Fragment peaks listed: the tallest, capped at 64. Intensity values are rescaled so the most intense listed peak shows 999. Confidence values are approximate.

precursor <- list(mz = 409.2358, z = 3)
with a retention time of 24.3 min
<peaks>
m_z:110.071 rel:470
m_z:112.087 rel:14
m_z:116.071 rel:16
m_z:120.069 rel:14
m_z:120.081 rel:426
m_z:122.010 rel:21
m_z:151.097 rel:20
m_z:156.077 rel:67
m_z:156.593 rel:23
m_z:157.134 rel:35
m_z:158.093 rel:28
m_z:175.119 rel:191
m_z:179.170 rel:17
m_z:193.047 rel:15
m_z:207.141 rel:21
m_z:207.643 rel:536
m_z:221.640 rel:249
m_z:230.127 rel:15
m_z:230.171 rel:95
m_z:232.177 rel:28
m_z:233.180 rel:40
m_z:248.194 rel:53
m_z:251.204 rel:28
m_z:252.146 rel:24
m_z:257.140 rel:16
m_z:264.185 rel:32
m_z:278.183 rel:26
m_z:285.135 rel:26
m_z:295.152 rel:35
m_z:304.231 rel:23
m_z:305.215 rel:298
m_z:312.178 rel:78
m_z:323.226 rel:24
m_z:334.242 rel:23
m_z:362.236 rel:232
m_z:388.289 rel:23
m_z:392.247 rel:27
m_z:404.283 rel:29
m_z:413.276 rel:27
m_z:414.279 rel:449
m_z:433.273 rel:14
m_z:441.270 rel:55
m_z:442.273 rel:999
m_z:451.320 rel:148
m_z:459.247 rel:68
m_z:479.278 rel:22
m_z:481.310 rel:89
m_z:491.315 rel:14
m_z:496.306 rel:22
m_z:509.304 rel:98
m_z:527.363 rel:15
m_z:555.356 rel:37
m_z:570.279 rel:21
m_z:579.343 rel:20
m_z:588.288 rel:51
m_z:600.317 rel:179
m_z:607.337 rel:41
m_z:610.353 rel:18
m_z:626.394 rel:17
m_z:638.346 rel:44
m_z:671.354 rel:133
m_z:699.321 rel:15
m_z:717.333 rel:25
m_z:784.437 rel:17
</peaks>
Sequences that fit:
- (tmtpro)-HLAVYYR - favoured, 80%
Peak identities:
  175.119 y1
  600.317 y4
  671.354 y5
  784.437 y6
  442.273 b1
  221.640 b1++
  555.356 b2
  278.183 b2++
  626.394 b3
  158.093 y1-NH3
  414.279 a1
  527.363 a2
  110.071 imm H
  112.087 imm R-NH3
  305.215 intact tag

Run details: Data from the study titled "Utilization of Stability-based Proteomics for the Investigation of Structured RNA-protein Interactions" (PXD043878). Taxonomy: Homo sapiens. Experimental condition: strain: LNCaP; material: nuclear lysate. Enzymatic digestion was performed using trypsin. Acquisition: HCD on Orbitrap Exploris 480.